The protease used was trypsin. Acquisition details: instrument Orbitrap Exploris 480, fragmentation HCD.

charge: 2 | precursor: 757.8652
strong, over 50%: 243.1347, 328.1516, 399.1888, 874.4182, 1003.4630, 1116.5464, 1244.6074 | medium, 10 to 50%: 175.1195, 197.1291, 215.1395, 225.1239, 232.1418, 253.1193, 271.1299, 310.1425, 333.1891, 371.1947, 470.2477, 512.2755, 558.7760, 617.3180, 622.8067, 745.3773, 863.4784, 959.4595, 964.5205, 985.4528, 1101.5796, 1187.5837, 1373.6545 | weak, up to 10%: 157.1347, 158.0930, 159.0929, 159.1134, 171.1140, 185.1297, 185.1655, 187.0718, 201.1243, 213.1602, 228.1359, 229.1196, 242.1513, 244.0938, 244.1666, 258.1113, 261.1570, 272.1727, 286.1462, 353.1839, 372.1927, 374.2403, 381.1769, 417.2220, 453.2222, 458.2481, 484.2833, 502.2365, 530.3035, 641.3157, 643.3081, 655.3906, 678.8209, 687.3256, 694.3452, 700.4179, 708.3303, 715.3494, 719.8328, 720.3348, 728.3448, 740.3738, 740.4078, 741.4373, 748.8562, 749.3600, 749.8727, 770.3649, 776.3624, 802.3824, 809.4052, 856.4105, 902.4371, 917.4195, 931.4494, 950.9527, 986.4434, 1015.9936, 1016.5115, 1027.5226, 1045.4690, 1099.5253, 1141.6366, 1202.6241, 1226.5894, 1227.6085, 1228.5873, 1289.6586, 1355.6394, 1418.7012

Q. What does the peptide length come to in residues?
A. Peptide length = 13 residues.

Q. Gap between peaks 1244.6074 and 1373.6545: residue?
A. The gap comes to 129.0471. The residue that fits is glutamate (E), residue mass 129.0426.

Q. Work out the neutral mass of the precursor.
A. From (m/z − 1.00728) × 2 we get 1513.716 Da.

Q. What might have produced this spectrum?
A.
- (+42.01)-VEGALEEQFHTGR | 0.85

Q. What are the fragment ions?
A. 328.1516 b3 | 1244.6074 y11 | 1003.4630 y8 | 399.1888 b4 | 243.1347 a2 | 1116.5464 y9 | 874.4182 y7 | 271.1299 b2 | 175.1195 y1 | 470.2477 y4 | 745.3773 y6 | 333.1891 y3 | 617.3180 y5 | 253.1193 b2-H2O | 1373.6545 y12 | 232.1418 y2 | 371.1947 a4 | 622.8067 y11++ | 310.1425 b3-H2O | 558.7760 y9++ | 1187.5837 y10 | 512.2755 b5 | 985.4528 y8-H2O | 749.3600 prec-NH3++ | 381.1769 b4-H2O | 641.3157 b6 | 748.8562 prec-H2O++ | 986.4434 y8-NH3 | 242.1513 int GAL | 258.1113 int EQ | 728.3448 y6-NH3 | 1355.6394 y12-H2O | 856.4105 y7-H2O | 502.2365 y8++ | 187.0718 int EG | 687.3256 y12++ | 770.3649 b7 | 1226.5894 y11-H2O | 1099.5253 y9-NH3 | 158.0930 y1-NH3 | 453.2222 y4-NH3 | 678.8209 y12-NH3++ | 185.1297 int AL | 157.1347 int AL-CO

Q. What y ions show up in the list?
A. y1, y2, y3, y4, y5, y6, y7, y8, y9, y10, y11 and y12.

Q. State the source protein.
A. 40S ribosomal protein S8 (RpS8, Q5UAN6), residues 158 to 170.